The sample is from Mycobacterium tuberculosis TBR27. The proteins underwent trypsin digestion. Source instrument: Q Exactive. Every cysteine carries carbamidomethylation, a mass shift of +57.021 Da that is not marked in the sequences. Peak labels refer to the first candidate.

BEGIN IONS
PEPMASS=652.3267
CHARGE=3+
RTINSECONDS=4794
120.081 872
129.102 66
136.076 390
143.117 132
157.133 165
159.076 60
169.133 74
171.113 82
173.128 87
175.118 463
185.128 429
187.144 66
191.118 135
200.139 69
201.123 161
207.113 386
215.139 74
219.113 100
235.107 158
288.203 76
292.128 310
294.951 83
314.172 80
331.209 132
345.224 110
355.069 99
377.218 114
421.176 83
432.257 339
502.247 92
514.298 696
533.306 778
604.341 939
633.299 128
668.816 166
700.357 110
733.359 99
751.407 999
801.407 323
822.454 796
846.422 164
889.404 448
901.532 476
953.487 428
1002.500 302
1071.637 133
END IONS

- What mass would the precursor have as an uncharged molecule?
  1953.958 Da; that is (m/z − 1.00728) times 3.

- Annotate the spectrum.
  m/z 175.118: y1
m/z 345.224: y3
m/z 432.257: y4
m/z 533.306: y5
m/z 604.341: y6
m/z 751.407: y7
m/z 822.454: y8
m/z 953.487: y9
m/z 185.128: b2
m/z 889.404: b9
m/z 1002.500: b10
m/z 733.359: y14-H2O++
m/z 157.133: a2
m/z 143.117: int AV-CO
m/z 159.076: int SA
m/z 171.113: int AV
m/z 173.128: int IS-CO
m/z 191.118: int AF-CO
m/z 201.123: int IS
m/z 219.113: int AF
m/z 314.172: int AEL
m/z 120.081: imm F

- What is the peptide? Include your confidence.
  * IAISSGCAELMAFATSAVR (99%)

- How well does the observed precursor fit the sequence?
  Theoretical m/z = 652.3290, thus error = -3.6 ppm.

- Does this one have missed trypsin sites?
  None present.

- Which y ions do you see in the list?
  y1, y3, y4, y5, y6, y7, y8 and y9.